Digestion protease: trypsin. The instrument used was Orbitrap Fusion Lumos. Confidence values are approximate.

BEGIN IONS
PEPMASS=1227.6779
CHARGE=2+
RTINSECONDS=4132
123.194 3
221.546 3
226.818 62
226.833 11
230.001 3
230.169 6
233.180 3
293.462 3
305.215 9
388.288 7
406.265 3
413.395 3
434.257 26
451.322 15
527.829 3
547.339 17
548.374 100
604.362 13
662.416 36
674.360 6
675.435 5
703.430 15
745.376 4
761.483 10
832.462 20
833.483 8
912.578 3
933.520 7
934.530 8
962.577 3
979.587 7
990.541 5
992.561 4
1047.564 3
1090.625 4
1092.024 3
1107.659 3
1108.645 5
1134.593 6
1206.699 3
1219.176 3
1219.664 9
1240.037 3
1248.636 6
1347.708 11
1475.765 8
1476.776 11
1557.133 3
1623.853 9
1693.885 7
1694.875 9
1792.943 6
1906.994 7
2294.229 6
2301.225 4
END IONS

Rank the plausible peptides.
[TMTpro]-EIGVETGGSNVQFAVNPK[TMTpro], secure, 99%

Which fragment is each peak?
- 548.374: y2
- 662.416: y3
- 434.257: b1
- 547.339: b2
- 451.322: y1
- 703.430: b4
- 604.362: b3
- 1347.708: b11
- 1476.776: b12 isotope
- 761.483: y4
- 1694.875: b14 isotope
- 305.215: whole tag
- 1475.765: b12
- 934.530: b6 isotope
- 933.520: b6
- 1906.994: b16
- 979.587: y6
- 1693.885: b14
- 1248.636: b10
- 1134.593: b9
- 1792.943: b15
- 990.541: b7
- 675.435: a4
- 1090.625: y7-NH3
- 1047.564: b8
- 1219.176: p-NH3++
- 406.265: a1